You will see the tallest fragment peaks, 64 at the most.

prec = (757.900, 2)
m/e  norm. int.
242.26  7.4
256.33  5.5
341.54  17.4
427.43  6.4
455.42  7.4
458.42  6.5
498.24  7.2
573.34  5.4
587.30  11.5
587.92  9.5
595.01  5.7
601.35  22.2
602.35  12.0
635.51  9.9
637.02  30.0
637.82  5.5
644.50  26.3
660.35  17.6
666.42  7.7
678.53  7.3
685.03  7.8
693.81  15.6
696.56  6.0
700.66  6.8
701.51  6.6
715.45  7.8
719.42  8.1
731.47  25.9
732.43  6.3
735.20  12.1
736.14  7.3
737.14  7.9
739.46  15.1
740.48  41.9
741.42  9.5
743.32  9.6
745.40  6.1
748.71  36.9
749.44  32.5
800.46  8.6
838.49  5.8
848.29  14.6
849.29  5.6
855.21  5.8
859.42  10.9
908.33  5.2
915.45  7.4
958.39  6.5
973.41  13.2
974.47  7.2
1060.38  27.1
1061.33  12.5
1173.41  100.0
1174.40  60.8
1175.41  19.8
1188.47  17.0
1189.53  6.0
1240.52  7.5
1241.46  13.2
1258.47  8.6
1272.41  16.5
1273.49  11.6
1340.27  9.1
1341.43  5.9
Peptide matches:
1) INVQSNQASDAIVR (99%)
Formula: C62H107N21O23 | Theoretical neutral mass: 1513.7849 Da | Matched intensity: 28% | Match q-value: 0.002 | Peptide ends: one end was not made by the enzyme | Residues whose order the peaks leave open: I1-N2, A11-I12, V13-R14
Peak identities: 458.42: y4+; 573.34: y5+; 660.35: y6+; 731.47: y7+; 859.42: y8+; 973.41: y9+; 1060.38: y10+; 1188.47: y11+; 644.50: y12++; 455.42: b4+; 855.21: b8+; 1241.46: b12+; 838.49: b8-NH3+; 748.71: parent-H2O++; 732.43: y7+ 13C; 974.47: y9+ 13C; 1061.33: y10+ 13C; 1189.53: y11+ 13C

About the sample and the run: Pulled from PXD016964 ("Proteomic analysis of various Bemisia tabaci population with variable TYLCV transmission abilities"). Biological source: Bemisia tabaci. Recorded for this sample: material: whole adult insects; medium: cotton seedlings. The protein sample was treated with trypsin for digestion. Instrument = LTQ Orbitrap Velos. Expect fragment mass errors of up to 0.5 m/z.